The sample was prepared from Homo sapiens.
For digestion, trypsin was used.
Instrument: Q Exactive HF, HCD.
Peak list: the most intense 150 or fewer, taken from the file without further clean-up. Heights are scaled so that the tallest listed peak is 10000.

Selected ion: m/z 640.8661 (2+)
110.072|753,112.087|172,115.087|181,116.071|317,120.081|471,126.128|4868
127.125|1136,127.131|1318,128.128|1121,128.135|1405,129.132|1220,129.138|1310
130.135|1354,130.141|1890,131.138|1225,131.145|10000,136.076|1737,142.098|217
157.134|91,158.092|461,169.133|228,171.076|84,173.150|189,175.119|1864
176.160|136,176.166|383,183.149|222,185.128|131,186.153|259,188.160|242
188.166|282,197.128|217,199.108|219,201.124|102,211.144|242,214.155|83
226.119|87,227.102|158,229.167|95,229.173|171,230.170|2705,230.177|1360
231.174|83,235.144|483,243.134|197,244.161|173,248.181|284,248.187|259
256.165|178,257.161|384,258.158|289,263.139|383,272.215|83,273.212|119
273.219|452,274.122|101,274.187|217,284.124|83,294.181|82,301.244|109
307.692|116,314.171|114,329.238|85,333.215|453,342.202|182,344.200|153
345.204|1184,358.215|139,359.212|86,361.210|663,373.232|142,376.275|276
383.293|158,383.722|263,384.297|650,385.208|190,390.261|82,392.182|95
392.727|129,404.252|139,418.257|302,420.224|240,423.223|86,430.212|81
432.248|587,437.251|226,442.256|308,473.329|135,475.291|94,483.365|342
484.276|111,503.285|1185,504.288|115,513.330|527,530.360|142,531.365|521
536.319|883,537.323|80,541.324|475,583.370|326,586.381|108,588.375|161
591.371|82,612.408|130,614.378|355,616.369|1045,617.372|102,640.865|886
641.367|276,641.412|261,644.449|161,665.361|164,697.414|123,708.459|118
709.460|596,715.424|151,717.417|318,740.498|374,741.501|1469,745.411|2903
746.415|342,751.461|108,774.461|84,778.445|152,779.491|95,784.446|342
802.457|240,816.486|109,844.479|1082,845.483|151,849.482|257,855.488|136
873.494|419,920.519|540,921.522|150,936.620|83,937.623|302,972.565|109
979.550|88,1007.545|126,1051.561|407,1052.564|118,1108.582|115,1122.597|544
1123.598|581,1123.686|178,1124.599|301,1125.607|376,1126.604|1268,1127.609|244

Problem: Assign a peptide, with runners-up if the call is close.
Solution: [TMT6plex]-MAALEVYVR (secure)

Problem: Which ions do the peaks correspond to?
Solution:
immonium R-17	112.087
reporter	126.128
reporter	127.125
reporter	127.131
reporter	128.128
reporter	128.135
reporter	129.132
reporter	129.138
reporter	130.135
reporter	130.141
reporter	131.138
reporter	131.145
immonium Y	136.076
y1-17	158.092
y1	175.119
cleaved tag	230.170
cleaved tag iso1	231.174
internal-AAL	256.165
y2-17	257.161
y2	274.187
internal-ALE	314.171
a1	333.215
internal-LEV	342.202
b1	361.210
internal-AALE	385.208
internal-EVY	392.182
a2	404.252
y3-17	420.224
b2	432.248
y3	437.251
a3	475.291
b3	503.285
b3 iso1	504.288
y4	536.319
y4 iso1	537.323
a4	588.375
b4	616.369
b4 iso1	617.372
precursor^2	640.865
precursor^2 iso1	641.367
y5	665.361
a5	717.417
b5	745.411
b5 iso1	746.415
y6	778.445
a6	816.486
b6	844.479
b6 iso1	845.483
y7	849.482
y8	920.519
y8 iso1	921.522
a7	979.550
b7	1007.545